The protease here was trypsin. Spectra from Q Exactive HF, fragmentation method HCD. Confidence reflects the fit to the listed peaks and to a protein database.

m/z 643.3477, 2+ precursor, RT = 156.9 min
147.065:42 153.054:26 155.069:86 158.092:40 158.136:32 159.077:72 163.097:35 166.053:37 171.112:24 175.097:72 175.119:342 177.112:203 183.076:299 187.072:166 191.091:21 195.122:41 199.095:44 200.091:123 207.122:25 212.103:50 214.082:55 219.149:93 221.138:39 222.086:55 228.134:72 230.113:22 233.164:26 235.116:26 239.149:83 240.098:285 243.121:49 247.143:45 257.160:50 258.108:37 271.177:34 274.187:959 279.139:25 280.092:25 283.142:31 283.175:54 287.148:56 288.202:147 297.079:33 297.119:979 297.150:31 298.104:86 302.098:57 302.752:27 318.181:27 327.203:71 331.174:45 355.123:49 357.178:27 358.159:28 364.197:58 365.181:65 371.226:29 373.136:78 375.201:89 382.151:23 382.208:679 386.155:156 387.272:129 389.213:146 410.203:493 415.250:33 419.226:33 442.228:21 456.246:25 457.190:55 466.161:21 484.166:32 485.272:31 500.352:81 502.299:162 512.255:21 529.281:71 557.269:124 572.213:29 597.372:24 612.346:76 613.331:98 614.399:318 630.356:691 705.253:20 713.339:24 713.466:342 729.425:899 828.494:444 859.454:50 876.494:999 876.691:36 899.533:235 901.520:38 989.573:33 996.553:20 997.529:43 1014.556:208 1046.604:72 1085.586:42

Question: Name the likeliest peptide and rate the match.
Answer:
1. (pyro)-QQGLFVQLDVR | very high, 99%

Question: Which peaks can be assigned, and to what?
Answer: 158.09 (y1-NH3); 171.11 (internal GL); 175.12 (y1); 212.10 (a2); 219.15 (internal FV-CO); 222.09 (b2-H2O); 228.13 (internal VQ); 240.10 (b2); 247.14 (internal FV); 257.16 (y2-NH3); 274.19 (y2); 280.09 (b3-NH3); 297.12 (b3); 318.18 (internal GLF); 357.18 (internal QLD); 375.20 (internal FVQ); 382.21 (a4); 389.21 (y3); 410.20 (b4); 456.25 (internal VQLD); 485.27 (y4-NH3); 502.30 (y4); 557.27 (b5); 612.35 (y5-H2O); 613.33 (y5-NH3); 630.36 (y5); 729.43 (y6); 876.49 (y7); 989.57 (y8); 1046.60 (y9)

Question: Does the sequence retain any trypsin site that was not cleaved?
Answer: Missed cleavages: none.

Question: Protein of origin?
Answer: Uncharacterized protein (CHLRE_02g106850v5, A8I3Y8), residues 260 to 270.

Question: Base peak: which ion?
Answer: mz=876.494; ion=y7; description=the last 7 residues (FVQLDVR), charge 1+

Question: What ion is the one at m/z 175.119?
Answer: mz=175.119; ion=y1; description=the last residue (R), charge 1+